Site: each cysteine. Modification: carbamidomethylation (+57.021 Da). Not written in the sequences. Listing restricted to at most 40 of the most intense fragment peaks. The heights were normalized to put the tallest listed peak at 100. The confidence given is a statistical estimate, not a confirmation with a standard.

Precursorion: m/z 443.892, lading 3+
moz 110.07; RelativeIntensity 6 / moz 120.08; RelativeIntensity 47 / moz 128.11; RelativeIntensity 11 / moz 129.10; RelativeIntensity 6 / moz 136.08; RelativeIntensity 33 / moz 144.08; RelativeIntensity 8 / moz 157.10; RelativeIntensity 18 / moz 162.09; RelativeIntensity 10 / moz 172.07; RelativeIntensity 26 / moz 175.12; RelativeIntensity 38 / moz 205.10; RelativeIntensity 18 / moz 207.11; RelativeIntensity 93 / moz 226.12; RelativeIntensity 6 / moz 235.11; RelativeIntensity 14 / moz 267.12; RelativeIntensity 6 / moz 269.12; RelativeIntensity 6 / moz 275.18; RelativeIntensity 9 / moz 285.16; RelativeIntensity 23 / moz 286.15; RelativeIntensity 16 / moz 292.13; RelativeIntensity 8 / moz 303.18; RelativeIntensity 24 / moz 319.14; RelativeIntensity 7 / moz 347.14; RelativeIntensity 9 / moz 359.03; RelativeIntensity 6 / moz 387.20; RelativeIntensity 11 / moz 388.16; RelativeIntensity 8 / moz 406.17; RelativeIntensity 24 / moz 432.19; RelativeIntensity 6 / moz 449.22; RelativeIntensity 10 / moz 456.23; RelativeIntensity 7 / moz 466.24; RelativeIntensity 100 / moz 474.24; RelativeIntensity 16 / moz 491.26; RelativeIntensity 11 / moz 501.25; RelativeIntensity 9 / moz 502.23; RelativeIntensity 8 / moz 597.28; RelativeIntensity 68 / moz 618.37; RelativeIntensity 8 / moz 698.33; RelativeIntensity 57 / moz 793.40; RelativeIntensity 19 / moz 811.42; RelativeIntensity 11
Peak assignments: 120.08 (immonium F); 136.08 (immonium Y); 172.07 (int(NG)); 175.12 (y1); 207.11 (a2); 235.11 (b2); 285.16 (int(NGL)); 286.15 (y2-NH3); 292.13 (int(YQ)); 303.18 (y2); 319.14 (int(FNG)); 388.16 (b4-H2O); 406.17 (b4); 449.22 (y3-NH3); 466.24 (y3); 491.26 (y8++); 501.25 (b5-H2O); 502.23 (b5-NH3); 597.28 (y4); 698.33 (y5); 793.40 (y6-H2O); 811.42 (y6)
Best match: SFNGLLTMYQR
Confidence: high
Chemical formula: C59H92N16O17S
Monoisotopic mass: 1328.6547 Da
Cleavages seen: 9 of 10
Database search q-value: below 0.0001
Protein: Laminin subunit beta-3 (LAMB3, Q13751)
Precursor neutral mass: 1328.654 Da
Stretches of unproven order: S1-F2

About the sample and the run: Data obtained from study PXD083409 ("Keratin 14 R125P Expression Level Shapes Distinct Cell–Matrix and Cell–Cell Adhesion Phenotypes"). The origin of the sample is Homo sapiens. Cells grown 72 h, crosslinked with DTBP, lysed in RIPA, cell bodies washed off, adhesion complexes scraped, acetone-precipitated, in-gel trypsin digested; nanoLC-MS/MS (UltiMate 3000, Q Exactive HF, 60 min gradient), Mascot/Scaffold spectral counting. Sample conditions: material: integrin adhesion complexes from keratinocytes; time: 72 h culture; extract: DTBP-crosslinked integrin adhesion complex isolation, in-gel trypsin digestion. Digestion of the proteins employed trypsin. The mass spectrometer used for acquisition was Q Exactive HF.